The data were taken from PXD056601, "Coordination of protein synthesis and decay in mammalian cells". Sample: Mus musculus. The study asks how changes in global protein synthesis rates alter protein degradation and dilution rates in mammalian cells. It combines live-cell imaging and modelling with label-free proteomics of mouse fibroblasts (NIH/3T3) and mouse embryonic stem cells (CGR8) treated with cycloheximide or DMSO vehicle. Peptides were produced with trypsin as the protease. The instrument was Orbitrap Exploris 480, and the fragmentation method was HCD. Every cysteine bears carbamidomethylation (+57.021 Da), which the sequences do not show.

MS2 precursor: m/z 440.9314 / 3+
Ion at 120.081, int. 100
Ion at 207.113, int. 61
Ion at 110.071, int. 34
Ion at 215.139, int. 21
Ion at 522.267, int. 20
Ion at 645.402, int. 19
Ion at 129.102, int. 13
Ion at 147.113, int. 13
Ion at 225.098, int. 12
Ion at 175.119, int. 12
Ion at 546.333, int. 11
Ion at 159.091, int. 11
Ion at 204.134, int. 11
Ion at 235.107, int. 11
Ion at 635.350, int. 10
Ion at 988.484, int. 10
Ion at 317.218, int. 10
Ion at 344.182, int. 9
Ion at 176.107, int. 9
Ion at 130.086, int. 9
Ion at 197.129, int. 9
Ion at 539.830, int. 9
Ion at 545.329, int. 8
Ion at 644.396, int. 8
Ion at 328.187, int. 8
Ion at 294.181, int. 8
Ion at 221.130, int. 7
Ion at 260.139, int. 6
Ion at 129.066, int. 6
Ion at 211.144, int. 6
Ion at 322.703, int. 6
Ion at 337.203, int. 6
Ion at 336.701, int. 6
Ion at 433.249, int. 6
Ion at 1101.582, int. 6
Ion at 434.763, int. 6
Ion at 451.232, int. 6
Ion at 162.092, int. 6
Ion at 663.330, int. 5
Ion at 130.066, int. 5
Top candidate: ELPLRHPALFK - 0.85
Modifications: none
Chemical formula: C63H101N17O14
Calculated monoisotopic mass: 1319.7714 Da
Error: +0.7 ppm
Share of listed intensity explained: 41%
Measured neutral mass: 1319.772 Da
Stretches of unproven order: E1-L2, P3-L4, R5-A8
Ions assigned: [(120.081, "Imm-F"), (110.071, "Imm-H"), (215.139, "a2"), (129.102, "y1-H2O"), (147.113, "y1"), (204.134, "y3^2"), (130.086, "y1-NH3"), (539.830, "y9^2"), (294.181, "y2"), (434.763, "y7^2")]